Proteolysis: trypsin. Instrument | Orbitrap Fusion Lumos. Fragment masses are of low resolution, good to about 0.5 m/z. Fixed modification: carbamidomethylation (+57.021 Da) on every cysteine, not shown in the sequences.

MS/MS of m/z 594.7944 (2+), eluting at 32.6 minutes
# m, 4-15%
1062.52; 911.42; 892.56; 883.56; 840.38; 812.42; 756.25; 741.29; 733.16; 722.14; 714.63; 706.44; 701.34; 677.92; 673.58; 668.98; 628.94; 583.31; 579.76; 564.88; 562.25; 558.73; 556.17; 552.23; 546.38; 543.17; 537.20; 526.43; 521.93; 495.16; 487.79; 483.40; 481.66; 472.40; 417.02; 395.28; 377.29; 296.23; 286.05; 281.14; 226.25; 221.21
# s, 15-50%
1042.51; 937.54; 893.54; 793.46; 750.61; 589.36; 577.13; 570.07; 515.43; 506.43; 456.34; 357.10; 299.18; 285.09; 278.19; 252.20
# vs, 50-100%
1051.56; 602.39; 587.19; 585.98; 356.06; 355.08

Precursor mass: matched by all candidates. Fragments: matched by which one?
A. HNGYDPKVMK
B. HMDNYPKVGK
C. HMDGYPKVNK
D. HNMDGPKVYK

A, sequence HNGYDPKVMK.

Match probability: 0.99
Fragment matches:
587.19: b(5)
602.39: y(5)
585.98: precursor-H2O++
1051.56: y(9)
937.54: y(8)
893.54: b(8)-H2O
252.20: b(2)
278.19: y(2)
1042.51: b(9)
521.93: b(9)++
911.42: b(8)
377.29: y(3)
526.43: y(9)++
812.42: b(7)
281.14: a(3)
472.40: b(4)